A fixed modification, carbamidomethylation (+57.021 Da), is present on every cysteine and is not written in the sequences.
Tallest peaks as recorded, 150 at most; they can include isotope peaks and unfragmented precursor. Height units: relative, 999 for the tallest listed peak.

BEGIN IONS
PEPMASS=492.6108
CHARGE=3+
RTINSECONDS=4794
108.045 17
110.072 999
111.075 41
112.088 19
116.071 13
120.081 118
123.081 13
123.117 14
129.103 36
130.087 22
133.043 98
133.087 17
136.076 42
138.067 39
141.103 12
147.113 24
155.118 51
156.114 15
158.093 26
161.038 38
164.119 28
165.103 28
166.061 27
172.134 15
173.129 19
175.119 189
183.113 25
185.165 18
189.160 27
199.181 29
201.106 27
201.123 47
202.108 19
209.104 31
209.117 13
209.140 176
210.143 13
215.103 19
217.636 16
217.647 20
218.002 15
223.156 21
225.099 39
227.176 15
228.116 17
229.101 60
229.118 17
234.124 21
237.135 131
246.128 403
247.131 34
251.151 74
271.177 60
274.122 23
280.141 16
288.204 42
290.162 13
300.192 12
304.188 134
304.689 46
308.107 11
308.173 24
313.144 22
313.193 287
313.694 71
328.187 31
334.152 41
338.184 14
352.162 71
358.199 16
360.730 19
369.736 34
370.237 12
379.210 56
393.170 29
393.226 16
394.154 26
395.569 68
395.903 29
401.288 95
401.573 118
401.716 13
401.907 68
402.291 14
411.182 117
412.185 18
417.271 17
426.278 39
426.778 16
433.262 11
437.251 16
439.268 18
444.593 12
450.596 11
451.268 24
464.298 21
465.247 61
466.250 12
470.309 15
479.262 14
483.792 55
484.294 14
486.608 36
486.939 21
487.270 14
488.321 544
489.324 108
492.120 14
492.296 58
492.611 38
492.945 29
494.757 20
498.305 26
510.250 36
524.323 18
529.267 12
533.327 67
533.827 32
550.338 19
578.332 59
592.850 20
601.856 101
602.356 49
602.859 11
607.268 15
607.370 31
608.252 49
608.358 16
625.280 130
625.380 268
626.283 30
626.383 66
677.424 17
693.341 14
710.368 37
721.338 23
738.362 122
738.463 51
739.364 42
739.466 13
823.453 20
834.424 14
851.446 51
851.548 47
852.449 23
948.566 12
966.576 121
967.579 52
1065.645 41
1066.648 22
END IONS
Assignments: imm(H) at 110.072, imm(H) 13C at 111.075, imm(R-17) at 112.088, a1 at 133.043, y1-17 at 158.093, int SI-28 at 173.129, y1 at 175.119, int SI-18 at 183.113, int LL-28 at 199.181, int SI at 201.123, int HV-28 at 209.140, int HV-28 13C at 210.143, int VD at 215.103, int LH-28 at 223.156, int HS at 225.099, int LL at 227.176, int DL at 229.118, int HV at 237.135, a2 at 246.128, a2 13C at 247.131, int LH at 251.151, y2-17 at 271.177, b2 at 274.122, y2 at 288.204, y5-18^2 at 304.188, y5-18^2 13C at 304.689, b5^2 at 313.144, y5^2 at 313.193, y5^2 13C at 313.694, int VDL at 328.187, int LHS at 338.184, int HVD at 352.162, y6-18^2 at 360.730, y6^2 at 369.736, y6^2 13C at 370.237, b3-18 at 393.170, y3 at 401.288, y10^3 at 401.573, y10^3 13C at 401.907, b3 at 411.182, b3 13C at 412.185, y7-18^2 at 417.271, y7^2 at 426.278, y7^2 13C at 426.778, y11^3 at 439.268, int LLHS at 451.268, int LHVD at 465.247, int LHVD 13C at 466.250, y4-18 at 470.309, int DLLH at 479.262, y8^2 at 483.792, y8^2 13C at 484.294, precursor-18^3 at 486.608, precursor-18^3 13C at 486.939, precursor-18^3 13C2 at 487.270, y4 at 488.321, y4 13C at 489.324, precursor^3 at 492.611, precursor^3 13C at 492.945, b8^2 at 494.757, b4 at 510.250, y9-18^2 at 524.323, b9-18^2 at 529.267, y9^2 at 533.327, y9^2 13C at 533.827, y10-18^2 at 592.850, y10^2 at 601.856, y10^2 13C at 602.356, y10^2 13C2 at 602.859, b5-18 at 607.268, y5-18 at 607.370, y5-17 at 608.358, b5 at 625.280, y5 at 625.380, b5 13C at 626.283, y5 13C at 626.383, a6 at 710.368, b6 at 738.362, y6 at 738.463, b6 13C at 739.364, y6 13C at 739.466, a7 at 823.453, b7 at 851.446, y7 at 851.548, b7 13C at 852.449, y8-18 at 948.566, y8 at 966.576, y8 13C at 967.579, y9 at 1065.645, y9 13C at 1066.648
Possible peptides:
1) CLHVDLLHSILR - very high
PTMs: only the fixed ones | Elemental formula: C65H110N20O17S | Calculated mass: 1474.8079 Da | Backbone bonds with an ion: 11 of 11 | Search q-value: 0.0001 | Source protein: Multidrug resistance-associated protein 1 (ABCC1, P33527) | Species: Homo sapiens

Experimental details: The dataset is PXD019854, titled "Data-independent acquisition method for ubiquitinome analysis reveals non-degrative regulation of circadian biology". organism=Homo sapiens. Conditions of this sample: strain: U2OS; material: cells; treatment: MG132 (proteasome inhibitor); dose: 10 µM; time: 4 h; medium: DMEM with 10% fetal bovine serum; extract: diGly (K-ε-GG) antibody enrichment; fraction: pool P2. Proteins were cut into peptides with trypsin. Recorded with HCD fragmentation (instrument: Q Exactive).